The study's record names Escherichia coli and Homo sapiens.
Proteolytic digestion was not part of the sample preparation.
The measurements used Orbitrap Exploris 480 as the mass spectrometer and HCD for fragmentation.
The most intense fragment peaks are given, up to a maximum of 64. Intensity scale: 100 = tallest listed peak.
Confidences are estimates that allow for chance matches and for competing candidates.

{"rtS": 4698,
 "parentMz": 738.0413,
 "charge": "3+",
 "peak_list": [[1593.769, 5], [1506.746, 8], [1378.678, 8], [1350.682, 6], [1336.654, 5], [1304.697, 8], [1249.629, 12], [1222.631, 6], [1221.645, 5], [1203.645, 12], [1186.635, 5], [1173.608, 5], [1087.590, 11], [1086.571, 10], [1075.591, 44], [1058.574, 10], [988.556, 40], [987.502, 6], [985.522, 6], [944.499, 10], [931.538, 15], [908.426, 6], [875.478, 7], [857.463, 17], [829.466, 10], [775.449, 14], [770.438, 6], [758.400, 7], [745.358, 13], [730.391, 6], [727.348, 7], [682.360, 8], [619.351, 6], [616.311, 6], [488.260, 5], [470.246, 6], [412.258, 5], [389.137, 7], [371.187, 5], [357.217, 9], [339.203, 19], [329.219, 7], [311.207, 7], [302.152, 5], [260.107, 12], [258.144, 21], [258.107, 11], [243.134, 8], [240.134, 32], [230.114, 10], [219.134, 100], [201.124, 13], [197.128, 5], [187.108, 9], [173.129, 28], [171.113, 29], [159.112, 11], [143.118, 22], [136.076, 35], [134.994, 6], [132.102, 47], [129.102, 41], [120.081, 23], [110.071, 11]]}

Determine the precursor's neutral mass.
2211.102 Da [(m/z − 1.00728) × 3].

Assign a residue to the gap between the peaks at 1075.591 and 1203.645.
The separation is 128.054, consistent with glutamine (Q) at residue mass 128.059.

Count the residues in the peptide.
Residues: 21.

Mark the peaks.
| m/z | ion |
|---|---|
| 120.081 | F immonium |
| 132.102 | y1 |
| 136.076 | Y immonium |
| 143.118 | a2 |
| 159.112 | int SV-CO |
| 171.113 | b2 |
| 187.108 | int SV |
| 201.124 | y2-H2O |
| 219.134 | y2 |
| 230.114 | int TQ |
| 240.134 | b3-H2O |
| 258.107 | int QE |
| 258.144 | b3 |
| 260.107 | int MQ |
| 302.152 | int PFG |
| 329.219 | a4 |
| 339.203 | b4-H2O |
| 357.217 | b4 |
| 470.246 | b5-H2O |
| 488.260 | b5 |
| 616.311 | b6 |
| 619.351 | y6 |
| 727.348 | b7-H2O |
| 745.358 | b7 |
| 775.449 | y7 |
| 908.426 | b8 |
| 931.538 | y9 |
| 988.556 | y10 |
| 1058.574 | y11-NH3 |
| 1075.591 | y11 |
| 1186.635 | y12-NH3 |
| 1203.645 | y12 |
| 1304.697 | y13 |
| 1593.769 | b15 |

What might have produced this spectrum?
VASVMQEYTQSGGVRPFGVSL
Chance of being right: 0.99